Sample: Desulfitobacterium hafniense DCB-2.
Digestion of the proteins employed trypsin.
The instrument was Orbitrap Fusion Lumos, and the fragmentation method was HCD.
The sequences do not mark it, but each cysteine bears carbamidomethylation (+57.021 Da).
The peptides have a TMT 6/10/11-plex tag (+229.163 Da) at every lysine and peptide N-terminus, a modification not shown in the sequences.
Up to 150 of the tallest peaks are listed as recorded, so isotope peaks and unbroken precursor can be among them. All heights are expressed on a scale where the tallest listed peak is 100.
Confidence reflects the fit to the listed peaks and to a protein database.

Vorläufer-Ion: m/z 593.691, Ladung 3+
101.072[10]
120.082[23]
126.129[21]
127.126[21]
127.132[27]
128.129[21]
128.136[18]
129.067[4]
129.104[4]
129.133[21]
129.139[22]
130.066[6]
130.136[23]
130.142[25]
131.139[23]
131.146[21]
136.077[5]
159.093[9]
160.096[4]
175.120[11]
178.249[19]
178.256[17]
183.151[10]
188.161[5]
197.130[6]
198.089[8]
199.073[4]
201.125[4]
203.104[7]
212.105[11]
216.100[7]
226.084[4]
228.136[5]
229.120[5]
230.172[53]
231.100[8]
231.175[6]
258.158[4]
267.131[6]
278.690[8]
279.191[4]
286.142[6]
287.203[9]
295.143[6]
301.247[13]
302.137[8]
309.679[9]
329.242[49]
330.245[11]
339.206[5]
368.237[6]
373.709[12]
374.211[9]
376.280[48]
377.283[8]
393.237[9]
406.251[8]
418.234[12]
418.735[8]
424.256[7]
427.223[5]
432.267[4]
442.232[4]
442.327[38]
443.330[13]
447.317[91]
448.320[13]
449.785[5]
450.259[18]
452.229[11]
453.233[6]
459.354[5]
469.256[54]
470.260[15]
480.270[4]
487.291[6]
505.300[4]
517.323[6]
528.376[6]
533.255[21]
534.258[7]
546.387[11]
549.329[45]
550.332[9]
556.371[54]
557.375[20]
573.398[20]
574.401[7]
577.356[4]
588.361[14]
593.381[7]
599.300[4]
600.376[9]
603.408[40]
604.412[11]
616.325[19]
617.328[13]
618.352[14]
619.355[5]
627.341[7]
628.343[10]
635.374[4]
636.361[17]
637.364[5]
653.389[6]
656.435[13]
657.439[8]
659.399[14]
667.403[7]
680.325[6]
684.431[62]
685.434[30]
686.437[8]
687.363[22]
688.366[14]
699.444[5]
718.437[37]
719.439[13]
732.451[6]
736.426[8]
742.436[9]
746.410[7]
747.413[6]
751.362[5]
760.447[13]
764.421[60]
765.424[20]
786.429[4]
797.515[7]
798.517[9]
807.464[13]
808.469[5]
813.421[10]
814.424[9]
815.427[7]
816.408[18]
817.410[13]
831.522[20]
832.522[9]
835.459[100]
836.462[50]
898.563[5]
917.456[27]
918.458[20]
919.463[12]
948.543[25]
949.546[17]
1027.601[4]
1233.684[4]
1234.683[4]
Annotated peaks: immonium Q at 101.072; reporter ion at 126.129; reporter ion at 127.126; reporter ion at 127.132; reporter ion at 128.129; reporter ion at 128.136; reporter ion at 129.133; reporter ion at 129.139; reporter ion at 130.136; reporter ion at 130.142; reporter ion at 131.139; reporter ion at 131.146; immonium Y at 136.077; internal GVA at 228.136; tag ion at 230.172; tag ion isotope at 231.175; internal LDG at 286.142; y1+ at 376.280; y1+ isotope at 377.283; b1+ at 393.237; y2+ at 447.317; y2+ isotope at 448.320; b2+ at 450.259; y3-H2O+ at 528.376; y3+ at 546.387; b3+ at 549.329; b3+ isotope at 550.332; y4+ at 603.408; y4+ isotope at 604.412; b4-H2O+ at 618.352; b4-H2O+ isotope at 619.355; b4+ at 636.361; b4+ isotope at 637.364; y5+ at 718.437; y5+ isotope at 719.439; a5+ at 736.426; b5-H2O+ at 746.410; b5-H2O+ isotope at 747.413; b5+ at 764.421; b5+ isotope at 765.424; a6+ at 807.464; a6+ isotope at 808.469; y6+ at 831.522; y6+ isotope at 832.522; b6+ at 835.459; b6+ isotope at 836.462; b7+ at 948.543; b7+ isotope at 949.546; b10+ at 1233.684; b10+ isotope at 1234.683
Peptide matches:
1) YGVSQAILDGVAK	99%
Theoretical neutral mass: 1778.0344 Da | Intensity explained: 48% | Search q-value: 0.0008 | Taxon: Desulfitobacterium hafniense | Neutral mass: 1778.051 Da
Likely interfering peptide: VLNQLTEAFPNM[Oxidation]R/3 at m/z 593.33, with y1+ at 175.120; b2+ at 442.327; y4+ at 533.255; b3+ at 556.371; y5+ at 680.325; b4+ at 684.431; y6+ at 751.362; b5+ at 797.515; b6+ at 898.563